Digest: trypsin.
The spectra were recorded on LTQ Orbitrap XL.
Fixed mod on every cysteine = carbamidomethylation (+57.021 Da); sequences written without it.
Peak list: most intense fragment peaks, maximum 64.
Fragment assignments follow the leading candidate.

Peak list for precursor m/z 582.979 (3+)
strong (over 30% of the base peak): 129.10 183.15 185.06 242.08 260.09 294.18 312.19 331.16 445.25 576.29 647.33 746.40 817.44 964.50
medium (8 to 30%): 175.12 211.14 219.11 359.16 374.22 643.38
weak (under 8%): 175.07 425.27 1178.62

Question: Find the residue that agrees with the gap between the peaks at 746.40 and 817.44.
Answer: Delta = 71.04; match: alanine (A) (residue mass 71.04).

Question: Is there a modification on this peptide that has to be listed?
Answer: No, none to report.

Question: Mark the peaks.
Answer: 175.12 = y1; 374.22 = y3; 445.25 = y4; 576.29 = y5; 647.33 = y6; 746.40 = y7; 817.44 = y8; 964.50 = y9; 1178.62 = y11; 260.09 = b3; 359.16 = b4; 185.06 = b2-18; 242.08 = b3-18; 175.07 = a2; 331.16 = a4; 183.15 = int. PL-28; 211.14 = int. PL; 219.11 = int. FA; 294.18 = int. PLT-18; 312.19 = int. PLT; 425.27 = int. PLTI; 643.38 = int. PLTIFA

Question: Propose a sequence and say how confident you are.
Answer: DSGVPLTIFAVAMAAQR
Match probability: 0.99

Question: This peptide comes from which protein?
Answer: Allantoinase (puuE, Q88F13), residues 92 to 108.

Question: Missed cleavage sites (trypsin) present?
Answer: It has none.

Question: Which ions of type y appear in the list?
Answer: y1, y3, y4, y5, y6, y7, y8, y9 and y11.

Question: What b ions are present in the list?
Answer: b3 and b4.